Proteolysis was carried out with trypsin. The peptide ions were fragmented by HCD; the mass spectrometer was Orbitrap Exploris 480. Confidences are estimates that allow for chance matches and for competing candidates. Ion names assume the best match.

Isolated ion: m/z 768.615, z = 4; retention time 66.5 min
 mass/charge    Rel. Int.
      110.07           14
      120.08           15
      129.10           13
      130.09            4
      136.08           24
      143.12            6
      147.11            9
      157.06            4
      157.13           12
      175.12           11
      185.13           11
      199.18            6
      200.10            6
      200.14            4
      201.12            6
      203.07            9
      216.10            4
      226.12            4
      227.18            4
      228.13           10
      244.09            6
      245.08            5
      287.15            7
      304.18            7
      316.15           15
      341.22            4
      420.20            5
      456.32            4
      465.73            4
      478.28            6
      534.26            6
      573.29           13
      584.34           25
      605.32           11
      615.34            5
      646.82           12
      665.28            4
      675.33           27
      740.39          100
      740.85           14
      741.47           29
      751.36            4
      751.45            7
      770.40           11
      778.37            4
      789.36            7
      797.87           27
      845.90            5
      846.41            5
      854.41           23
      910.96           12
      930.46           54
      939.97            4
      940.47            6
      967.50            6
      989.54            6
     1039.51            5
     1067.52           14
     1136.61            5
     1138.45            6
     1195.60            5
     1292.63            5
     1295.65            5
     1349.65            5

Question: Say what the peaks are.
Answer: 175.12 -> y1 +R, 478.28 -> y4 +GVF, 615.34 -> y5 +H, 930.46 -> y8 +PSM, 465.73 -> y8^2, 1067.52 -> y9 +H, 534.26 -> y9^2, 1292.63 -> y11 +PQ, 646.82 -> y11^2, 1349.65 -> y12 +G, 675.33 -> y12^2, 740.85 -> y13^2 +M, 797.87 -> y14^2 +N, 854.41 -> y15^2 +L, 910.96 -> y16^2 +L, 967.50 -> y17^2 +L, 203.07 -> b2 +SD, 316.15 -> b3 +L, 1138.45 -> b10, 304.18 -> y2-H2O, 789.36 -> y14-NH3^2, 845.90 -> y15-NH3^2, 199.18 -> int. LL-CO, 200.14 -> int. LN-CO, 216.10 -> int. NE-CO, 226.12 -> int. PQ, 227.18 -> int. LL, 228.13 -> int. LN, 244.09 -> int. NE, 341.22 -> int. LLN, 420.20 -> int. GPQH, 110.07 -> immonium H, 120.08 -> immonium F, 136.08 -> immonium Y, 846.41 -> y15-NH3^2 13C

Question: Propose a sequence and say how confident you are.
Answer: {"SDLYNEGTEELLLNMGPQHPSMHGVFR": "firm"}

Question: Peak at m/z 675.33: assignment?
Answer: The identity of the m/z 675.33 peak is y12^2: the last 12 residues (GPQHPSMHGVFR), charge 2+.

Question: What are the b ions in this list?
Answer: b2, b3 and b10.

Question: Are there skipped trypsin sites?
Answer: Zero missed sites.

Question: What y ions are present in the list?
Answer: y1, y4, y5, y8, y9, y11, y12, y13, y14, y15, y16 and y17.